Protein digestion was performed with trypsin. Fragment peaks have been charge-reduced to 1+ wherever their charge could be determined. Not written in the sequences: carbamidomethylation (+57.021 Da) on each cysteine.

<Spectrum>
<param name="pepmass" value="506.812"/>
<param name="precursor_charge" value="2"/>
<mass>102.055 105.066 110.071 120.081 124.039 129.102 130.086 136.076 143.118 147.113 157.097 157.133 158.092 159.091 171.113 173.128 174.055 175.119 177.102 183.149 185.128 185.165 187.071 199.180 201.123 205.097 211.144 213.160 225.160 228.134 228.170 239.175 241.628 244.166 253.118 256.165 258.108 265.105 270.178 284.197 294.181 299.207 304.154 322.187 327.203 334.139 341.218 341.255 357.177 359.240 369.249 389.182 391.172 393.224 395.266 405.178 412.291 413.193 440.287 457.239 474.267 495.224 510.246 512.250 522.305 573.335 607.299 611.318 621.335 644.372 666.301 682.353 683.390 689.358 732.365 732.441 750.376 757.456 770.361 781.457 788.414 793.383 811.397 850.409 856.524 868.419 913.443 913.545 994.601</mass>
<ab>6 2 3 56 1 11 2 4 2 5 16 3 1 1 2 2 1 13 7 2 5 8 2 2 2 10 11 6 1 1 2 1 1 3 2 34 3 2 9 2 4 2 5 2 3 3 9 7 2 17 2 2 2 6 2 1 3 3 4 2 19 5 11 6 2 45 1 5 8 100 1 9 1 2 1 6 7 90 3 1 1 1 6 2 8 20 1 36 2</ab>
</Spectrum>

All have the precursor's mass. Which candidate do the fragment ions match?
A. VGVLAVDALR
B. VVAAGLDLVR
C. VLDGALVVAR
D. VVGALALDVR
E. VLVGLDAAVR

A fits best.

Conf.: very high, 99%
Annotation:
175.119: y1
359.240: y3
474.267: y4
573.335: y5
644.372: y6
757.456: y7
856.524: y8
913.545: y9
157.097: b2
256.165: b3
369.249: b4
440.287: b5
158.092: y1-NH3
457.239: y4-NH3
129.102: a2
228.170: a3
341.255: a4
412.291: a5
143.118: int. AV-CO
157.133: int. LA-CO
171.113: int. AV
185.128: int. LA
185.165: int. VL-CO
187.071: int. DA
213.160: int. VL
270.178: int. GVL
284.197: int. VLA
341.218: int. GVLA
357.177: int. AVDA